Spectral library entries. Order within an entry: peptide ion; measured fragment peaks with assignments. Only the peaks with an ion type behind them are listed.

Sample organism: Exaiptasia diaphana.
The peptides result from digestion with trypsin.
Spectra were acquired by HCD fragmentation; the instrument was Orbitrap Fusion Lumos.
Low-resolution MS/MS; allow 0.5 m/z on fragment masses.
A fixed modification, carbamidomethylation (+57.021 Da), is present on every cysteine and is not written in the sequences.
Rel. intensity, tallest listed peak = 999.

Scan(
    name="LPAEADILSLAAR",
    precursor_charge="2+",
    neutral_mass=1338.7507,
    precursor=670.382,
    Mz=[175.15,183.20,211.20,229.16,254.21,282.21,383.35,411.15,430.33,482.32,517.39,597.35,614.15,630.45,631.39,661.53,743.55,744.53,858.56,859.58,929.57,930.55,1058.59,1059.65,1129.68,1130.69,1226.71],
    relInt=[290,367,276,150,134,224,149,166,178,154,270,270,999,402,144,151,347,143,455,222,566,293,571,326,749,414,160],
    label=["y1+","a2+","b2+","y2-NH3+","a3+","b3+","a4+","b4+","y4+","b5+","y5+","b6+","y12++","y6+","y6+ M+1","parent-H2O++","y7+","y7+ M+1","y8+","y8+ M+1","y9+","y9+ M+1","y10+","y10+ M+1","y11+","y11+ M+1","y12+"]
)
P(correct): 99%

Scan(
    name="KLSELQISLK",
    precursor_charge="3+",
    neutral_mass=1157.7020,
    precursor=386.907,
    Mz=[129.14,147.10,214.20,225.19,242.19,260.18,311.25,312.21,329.27,347.29,440.25,458.31,460.38,571.43,572.43,588.41],
    relInt=[999,676,138,92,200,346,89,134,152,421,129,327,365,432,133,165],
    label=["y1-H2O+","y1+","a2+","b2-NH3+","b2+ or y2-H2O+","y2+","b3-H2O+","b3-NH3+","b3+","y3+","b4-H2O+","b4+","y4+","b5+","b5+ M+1","y5+"]
)
P(correct): 99%

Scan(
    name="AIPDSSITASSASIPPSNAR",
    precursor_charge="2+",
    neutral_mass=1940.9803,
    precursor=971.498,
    Mz=[175.17,185.15,282.20,369.17,544.31,553.33,571.39,623.38,624.36,625.35,641.40,642.37,666.30,754.50,755.38,828.47,838.50,841.51,842.49,912.60,913.54,999.59,1000.57,1086.58,1087.57,1157.62,1158.62,1240.65,1258.69,1259.73,1371.71,1372.74],
    relInt=[63,36,41,101,68,44,39,49,126,61,999,252,34,77,29,29,27,161,55,111,42,141,58,305,128,176,100,29,337,165,44,33],
    label=["y1+","b2+","b3+","a4+","y5+","b6-H2O+","b6+","y6-H2O+","y6-NH3+","y6-NH3+ M+1","y6+","y6+ M+1","b7-H2O+","y7+","y7+ M+1","a9+","b9-H2O+","y8+","y8+ M+1","y9+","y9+ M+1","y10+","y10+ M+1","y11+","y11+ M+1","y12+","y12+ M+1","y13-H2O+","y13+","y13+ M+1","y14+","y14+ M+1"]
)
P(correct): 98%